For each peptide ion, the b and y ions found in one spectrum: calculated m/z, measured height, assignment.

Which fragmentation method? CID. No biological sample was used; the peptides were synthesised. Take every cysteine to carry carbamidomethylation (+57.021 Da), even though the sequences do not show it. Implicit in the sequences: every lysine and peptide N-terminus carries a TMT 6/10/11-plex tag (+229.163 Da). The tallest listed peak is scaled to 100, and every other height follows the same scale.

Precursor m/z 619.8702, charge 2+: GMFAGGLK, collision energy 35
  (952.549 23.00) [y7]
  (863.465 40.99) [b7]
  (821.508 85.01) [y6]
  (750.381 37.99) [b6]
  (693.359 25.00) [b5]
  (674.440 85.99) [y5]
  (636.338 54.98) [b4]
  (603.403 100.00) [y4]
  (565.301 91.99) [b3]
  (546.381 30.00) [y3]
  (489.360 18.01) [y2]
  (418.232 66.02) [b2]
  (376.276 62.99) [y1]
  (287.192 35.01) [b1]

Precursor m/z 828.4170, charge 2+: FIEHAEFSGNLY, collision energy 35
  (1247.626 1.00) [b9]
  (1190.604 2.00) [b8]
  (1103.572 8.00) [b7]
  (1037.469 1.00) [y9]
  (956.504 9.00) [b6]
  (900.410 2.00) [y8]
  (756.424 8.00) [b4]
  (737.880 100.00) [b11++]
  (700.330 3.00) [y6]
  (681.338 30.00) [b10++]
  (624.317 4.00) [b9++]
  (619.365 4.00) [b3]
  (595.806 2.00) [b8++]
  (553.262 2.00) [y5]
  (552.290 6.00) [b7++]
  (519.238 2.00) [y9++]
  (490.323 2.00) [b2]
  (478.756 3.00) [b6++]

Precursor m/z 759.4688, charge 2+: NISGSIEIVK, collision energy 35
  (1174.724 29.00) [y9]
  (1142.662 52.00) [b9]
  (1061.640 100.00) [y8]
  (1043.593 64.01) [b8]
  (974.608 45.00) [y7]
  (930.509 87.01) [b7]
  (917.587 22.00) [y6]
  (830.555 22.00) [y5]
  (801.467 30.00) [b6]
  (717.471 52.98) [y4]
  (688.383 40.99) [b5]
  (601.351 17.00) [b4]
  (588.428 56.98) [y3]
  (587.866 3.00) [y9++]
  (544.329 30.00) [b3]
  (475.344 52.00) [y2]
  (457.297 49.00) [b2]
  (376.276 70.02) [y1]
  (344.213 64.99) [b1]

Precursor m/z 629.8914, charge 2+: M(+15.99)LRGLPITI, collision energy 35
  (1127.681 3.37) [b8]
  (1026.633 21.35) [b7]
  (882.577 11.24) [y8]
  (816.496 38.21) [b5]
  (769.493 5.62) [y7]
  (703.412 2.25) [b4]
  (646.391 4.50) [b3]
  (613.392 2.25) [y6]
  (564.344 100.00) [b8++]
  (556.370 40.45) [y5]
  (513.820 50.59) [b7++]
  (490.290 6.74) [b2]
  (457.278 11.24) [b6++]
  (443.286 29.22) [y4]
  (408.752 8.99) [b5++]
  (385.250 1.12) [y7++]
  (377.206 10.11) [b1]
  (352.210 1.12) [b4++]
  (233.150 16.86) [y2]

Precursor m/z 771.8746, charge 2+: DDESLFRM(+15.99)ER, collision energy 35
  (1368.630 22.00) [b9]
  (1198.552 23.00) [y9]
  (1092.552 6.00) [b7]
  (1083.525 40.99) [y8]
  (954.483 14.00) [y7]
  (936.451 6.00) [b6]
  (867.451 1.00) [y6]
  (789.383 2.00) [b5]
  (754.366 47.00) [y5]
  (684.819 20.00) [b9++]
  (676.299 2.00) [b4]
  (607.298 4.00) [y4]
  (599.780 100.00) [y9++]
  (589.267 25.00) [b3]
  (546.780 2.00) [b7++]
  (542.266 35.01) [y8++]
  (477.745 5.00) [y7++]
  (460.224 64.99) [b2]
  (451.197 3.00) [y3]
  (345.197 40.99) [b1]
  (304.162 2.00) [y2]

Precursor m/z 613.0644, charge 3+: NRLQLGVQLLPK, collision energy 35
  (1364.858 3.00) [b10]
  (1251.773 2.00) [b9]
  (1138.689 2.00) [b8]
  (1010.631 5.00) [b7]
  (983.645 1.00) [y7]
  (911.562 2.00) [b6]
  (854.541 1.00) [b5]
  (827.555 3.00) [y5]
  (747.490 1.00) [y11++]
  (741.457 1.00) [b4]
  (699.497 9.00) [y4]
  (682.932 70.02) [b10++]
  (669.440 6.00) [y10++]
  (626.390 58.01) [b9++]
  (586.413 14.00) [y3]
  (569.848 77.98) [b8++]
  (505.819 14.00) [b7++]
  (500.314 1.00) [b2]
  (492.326 7.00) [y7++]
  (473.328 100.00) [y2]
  (456.285 8.00) [b6++]
  (427.774 1.00) [b5++]
  (376.276 12.00) [y1]
  (371.232 2.00) [b4++]
  (293.710 1.00) [y3++]
  (237.168 4.00) [y2++]

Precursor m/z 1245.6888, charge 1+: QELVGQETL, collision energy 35
  (1114.594 58.01) [b8]
  (1013.547 100.00) [b7]
  (888.467 2.00) [y8]
  (884.504 68.02) [b6]
  (759.425 1.00) [y7]
  (756.445 27.00) [b5]
  (699.424 91.02) [b4]
  (600.355 68.99) [b3]
  (487.271 46.00) [b2]
  (358.229 6.00) [b1]

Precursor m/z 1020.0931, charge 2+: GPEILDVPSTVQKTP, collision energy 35
  (1752.995 2.00) [y14]
  (1526.899 4.00) [y12]
  (1465.810 4.00) [b12]
  (1413.815 8.00) [y11]
  (1337.751 4.00) [b11]
  (1300.731 11.00) [y10]
  (1238.683 2.00) [b10]
  (1185.704 45.00) [y9]
  (1137.635 1.00) [b9]
  (1086.636 48.00) [y8]
  (1050.603 1.00) [b8]
  (989.583 4.00) [y7]
  (962.561 99.02) [b14++]
  (953.551 68.99) [b7]
  (912.038 58.01) [b13++]
  (902.551 4.00) [y6]
  (854.482 100.00) [b6]
  (801.503 3.00) [y5]
  (739.455 11.00) [b5]
  (702.435 5.00) [y4]
  (626.371 14.00) [b4]
  (574.376 4.00) [y3]
  (513.287 17.00) [b3]

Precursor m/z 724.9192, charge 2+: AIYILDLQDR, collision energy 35
  (1274.719 23.00) [b9]
  (1159.692 4.00) [b8]
  (1148.631 17.00) [y9]
  (1035.547 27.00) [y8]
  (1031.634 7.00) [b7]
  (918.550 98.00) [b6]
  (872.484 10.00) [y7]
  (803.523 13.00) [b5]
  (759.400 8.00) [y6]
  (690.439 20.00) [b4]
  (646.315 6.00) [y5]
  (577.355 18.01) [b3]
  (531.289 100.00) [y4]
  (418.204 1.00) [y3]
  (414.291 16.00) [b2]
  (301.207 14.00) [b1]
  (290.146 1.00) [y2]